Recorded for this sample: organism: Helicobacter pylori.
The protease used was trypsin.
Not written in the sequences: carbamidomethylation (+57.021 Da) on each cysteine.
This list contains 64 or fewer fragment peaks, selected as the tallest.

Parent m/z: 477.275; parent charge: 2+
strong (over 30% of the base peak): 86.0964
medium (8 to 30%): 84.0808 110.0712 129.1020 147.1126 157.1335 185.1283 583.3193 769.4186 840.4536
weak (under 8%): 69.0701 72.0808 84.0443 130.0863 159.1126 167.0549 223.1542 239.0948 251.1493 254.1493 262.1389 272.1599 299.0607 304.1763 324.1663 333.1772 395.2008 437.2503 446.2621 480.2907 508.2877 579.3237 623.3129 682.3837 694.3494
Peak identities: y1 147.1126, y2 262.1389, y3 333.1772, y4 446.2621, y5 583.3193, y6 682.3837, y7 769.4186, y8 840.4536, b2 185.1283, b3 272.1599, b5 508.2877, y1-H2O 129.1020, y1-NH3 130.0863, b3-H2O 254.1493, a2 157.1335, a5 480.2907, int. HL-CO 223.1542, int. HL 251.1493, int. SVH 324.1663, int. ASVH 395.2008, int. SVHL 437.2503, immonium V 72.0808, immonium K-NH3 84.0808, immonium L/I 86.0964, immonium H 110.0712
Best match: IASVHLADK
Confidence: 99%
Alternative assignments: none
PTMs: none; Elemental formula: C42H72N12O13; Theoretical neutral mass: 952.5342 Da; Intensity explained: 93%; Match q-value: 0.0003; Neutral mass: 952.535 Da; Order not fixed by the main ion series: none